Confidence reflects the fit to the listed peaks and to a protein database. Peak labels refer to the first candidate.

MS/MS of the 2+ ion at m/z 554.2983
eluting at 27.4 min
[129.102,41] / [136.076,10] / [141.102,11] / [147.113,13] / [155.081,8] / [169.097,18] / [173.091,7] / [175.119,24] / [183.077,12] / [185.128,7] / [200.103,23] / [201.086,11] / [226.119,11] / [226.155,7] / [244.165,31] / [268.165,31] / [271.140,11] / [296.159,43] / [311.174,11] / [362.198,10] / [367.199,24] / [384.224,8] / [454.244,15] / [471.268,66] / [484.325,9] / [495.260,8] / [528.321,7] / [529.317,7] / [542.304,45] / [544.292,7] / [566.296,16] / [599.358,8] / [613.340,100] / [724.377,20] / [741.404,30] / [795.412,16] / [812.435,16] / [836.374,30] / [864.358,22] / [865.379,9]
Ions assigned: 175.119 -> y1+ +R, 471.268 -> y4+ +PQA, 542.304 -> y5+ +A, 613.340 -> y6+ +A, 741.404 -> y7+ +Q, 812.435 -> y8+ +A, 183.077 -> b2+ +[Glu->pyro-Glu]-EA, 296.159 -> b3+ +I, 367.199 -> b4+ +A, 495.260 -> b5+ +Q, 566.296 -> b6+ +A, 454.244 -> y4-NH3+, 724.377 -> y7-NH3+, 795.412 -> y8-NH3+, 155.081 -> a2+, 268.165 -> a3+, 141.102 -> int(AP-CO), 169.097 -> int(AP), 185.128 -> int(AI), 200.103 -> int(AQ), 226.119 -> int(PQ), 271.140 -> int(AQA), 384.224 -> int(AIAQ)
Possible identities:
1) [Glu->pyro-Glu]-EAIAQAAPQAR (0.75)
Neutral mass: 1106.582 Da

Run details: The sample analysed here came from Cupriavidus metallidurans CH34. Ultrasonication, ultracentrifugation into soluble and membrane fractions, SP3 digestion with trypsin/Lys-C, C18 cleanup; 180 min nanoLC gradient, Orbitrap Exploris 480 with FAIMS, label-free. Conditions of this sample: medium: Tris-buffered mineral salt medium with sodium gluconate. For digestion, trypsin was used. The instrument was Orbitrap Exploris 480, and the fragmentation method was HCD.